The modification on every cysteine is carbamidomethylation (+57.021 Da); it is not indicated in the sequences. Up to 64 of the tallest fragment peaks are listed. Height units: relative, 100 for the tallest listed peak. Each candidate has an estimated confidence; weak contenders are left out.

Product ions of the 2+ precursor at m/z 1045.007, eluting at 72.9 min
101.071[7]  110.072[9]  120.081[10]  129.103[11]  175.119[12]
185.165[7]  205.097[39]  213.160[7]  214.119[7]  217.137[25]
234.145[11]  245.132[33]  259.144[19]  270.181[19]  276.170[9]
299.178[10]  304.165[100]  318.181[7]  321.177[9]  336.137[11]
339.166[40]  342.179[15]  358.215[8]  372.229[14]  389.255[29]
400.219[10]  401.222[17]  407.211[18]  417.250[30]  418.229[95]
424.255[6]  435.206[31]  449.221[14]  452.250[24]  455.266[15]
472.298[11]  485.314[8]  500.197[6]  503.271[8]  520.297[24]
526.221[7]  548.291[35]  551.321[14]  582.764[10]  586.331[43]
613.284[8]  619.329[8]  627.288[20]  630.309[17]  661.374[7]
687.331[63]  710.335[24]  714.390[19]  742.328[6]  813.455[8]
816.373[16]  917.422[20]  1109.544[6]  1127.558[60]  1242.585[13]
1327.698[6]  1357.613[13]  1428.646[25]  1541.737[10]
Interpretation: FGVIMIADDPLTEGPDPSSK
Confidence in the match: very high, 99%
Competing matches: none
Modified residues: none | Chemical formula: C92H145N21O32S | Calculated monoisotopic mass: 2088.0085 Da | Intensity explained: 63% | Precursor neutral mass: 2087.999 Da
Peak labels: 234.145 [y2] | 321.177 [y3] | 418.229 [y4] | 630.309 [y6] | 687.331 [y7] | 816.373 [y8] | 917.422 [y9] | 1127.558 [y11] | 1242.585 [y12] | 1357.613 [y13] | 1428.646 [y14] | 1541.737 [y15] | 205.097 [b2] | 304.165 [b3] | 417.250 [b4] | 548.291 [b5] | 661.374 [b6] | 129.103 [y1-H2O] | 400.219 [y4-H2O] | 613.284 [y6-NH3] | 1109.544 [y11-H2O] | 276.170 [a3] | 389.255 [a4] | 520.297 [a5] | 185.165 [internal-VI-CO] | 213.160 [internal-VI] | 217.137 [internal-IM-CO] | 245.132 [internal-IM] | 270.181 [internal-GVI] | 358.215 [internal-IMI] | 401.222 [internal-GVIM] | 120.081 [F immonium]

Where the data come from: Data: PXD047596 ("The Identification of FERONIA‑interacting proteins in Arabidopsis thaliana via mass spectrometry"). The sample material stems from Arabidopsis thaliana. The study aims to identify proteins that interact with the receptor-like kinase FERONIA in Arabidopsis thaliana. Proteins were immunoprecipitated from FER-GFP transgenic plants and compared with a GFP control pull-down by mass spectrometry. Protease used: trypsin. MS/MS on Q Exactive HF-X, fragmentation by HCD.